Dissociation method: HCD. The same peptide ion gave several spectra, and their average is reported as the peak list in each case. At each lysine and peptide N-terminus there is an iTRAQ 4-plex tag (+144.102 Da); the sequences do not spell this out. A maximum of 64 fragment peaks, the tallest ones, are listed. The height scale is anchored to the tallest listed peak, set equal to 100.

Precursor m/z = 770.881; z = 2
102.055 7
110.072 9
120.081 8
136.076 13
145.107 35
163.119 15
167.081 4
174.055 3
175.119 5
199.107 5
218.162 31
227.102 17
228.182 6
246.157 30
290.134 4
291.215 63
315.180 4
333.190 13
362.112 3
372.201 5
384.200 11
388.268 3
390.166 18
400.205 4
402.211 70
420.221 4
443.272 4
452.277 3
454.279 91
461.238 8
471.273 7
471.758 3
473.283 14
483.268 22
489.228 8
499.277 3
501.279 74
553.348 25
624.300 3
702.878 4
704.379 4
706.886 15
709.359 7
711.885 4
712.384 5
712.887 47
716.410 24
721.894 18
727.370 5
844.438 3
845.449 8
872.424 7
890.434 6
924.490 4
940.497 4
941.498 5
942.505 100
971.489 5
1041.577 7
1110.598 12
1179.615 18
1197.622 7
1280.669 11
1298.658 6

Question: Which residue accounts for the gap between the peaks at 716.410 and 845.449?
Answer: Between the peaks lies a gap of 129.039, matching glutamate (E), for which the residue mass is 129.043.

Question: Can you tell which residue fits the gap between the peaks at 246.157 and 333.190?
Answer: The spacing comes out at 87.033. That corresponds to serine (S), residue mass 87.032.

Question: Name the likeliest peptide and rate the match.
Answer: TSS[Phospho]VPEYVYK
Reliability: 98%

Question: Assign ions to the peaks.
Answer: 102.055 is imm(E) | 136.076 is imm(Y) | 145.107 is whole tag | 199.107 is internal PE-CO | 218.162 is a1+ | 227.102 is internal PE | 246.157 is b1+ | 291.215 is y1+ | 315.180 is b2-H2O+ | 333.190 is b2+ | 390.166 is internal PEY | 402.211 is b3-H3PO4+ | 454.279 is y2+ | 471.758 is y6++ | 489.228 is internal VPEY | 501.279 is b4-H3PO4+ | 553.348 is y3+ | 716.410 is y4+ | 721.894 is parent-H3PO4++ | 727.370 is b6-H3PO4+ | 845.449 is y5+ | 890.434 is b7-H3PO4+ | 924.490 is y6-H2O+ | 942.505 is y6+ | 1041.577 is y7+ | 1110.598 is y8-H3PO4+ | 1197.622 is y9-H3PO4+

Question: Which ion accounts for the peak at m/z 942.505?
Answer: m/z 942.505, ion y6+, the last 6 residues (PEYVYK), charge 1+.

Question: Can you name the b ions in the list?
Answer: b1 and b2.